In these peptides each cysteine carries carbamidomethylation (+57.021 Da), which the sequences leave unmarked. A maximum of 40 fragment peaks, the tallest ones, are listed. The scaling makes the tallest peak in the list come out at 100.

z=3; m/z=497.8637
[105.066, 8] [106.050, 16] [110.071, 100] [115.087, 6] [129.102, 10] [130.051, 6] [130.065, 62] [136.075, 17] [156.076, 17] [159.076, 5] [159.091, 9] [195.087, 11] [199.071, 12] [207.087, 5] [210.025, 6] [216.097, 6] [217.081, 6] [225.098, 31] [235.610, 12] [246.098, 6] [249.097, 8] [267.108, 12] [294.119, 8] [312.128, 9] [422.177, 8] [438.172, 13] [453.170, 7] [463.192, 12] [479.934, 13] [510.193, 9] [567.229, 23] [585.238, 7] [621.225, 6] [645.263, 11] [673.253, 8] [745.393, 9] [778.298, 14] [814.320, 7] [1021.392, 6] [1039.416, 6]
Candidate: HSSWSEGEEHGYS [0.99]
Modified residues: none; Chemical formula: C63H82N18O25; Calculated mass: 1490.5699 Da; Intensity explained: 56%; Bond coverage: 6 of 12; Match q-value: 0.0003; Protein's organism: Homo sapiens; Neutral mass: 1490.569 Da; Peptide ends: one end was not made by the enzyme; Residues whose order the peaks leave open: H1-S2, W4-S5, G7-E9, H10-Y12
Interpreted peaks:
  106.050 y1
  110.071 immonium H
  136.075 immonium Y
  159.091 immonium W
  195.087 internal-HG
  199.071 internal-SE-H2O
  207.087 b2-H2O
  217.081 internal-SE
  225.098 b2
  249.097 internal-EH-H2O
  267.108 internal-EH
  294.119 b3-H2O
  312.128 b3
  453.170 internal-GEEH
  463.192 y4
  567.229 b5-H2O
  585.238 b5
  778.298 y7

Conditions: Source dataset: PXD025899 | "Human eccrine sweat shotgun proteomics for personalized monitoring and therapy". The analysed material came from Homo sapiens. Experimental condition: material: eccrine sweat; clinical group: healthy. Digestion of the proteins employed trypsin. Note that the instrument was Q Exactive Plus. Fragments with a clear isotope pattern were recalculated as singly charged ions.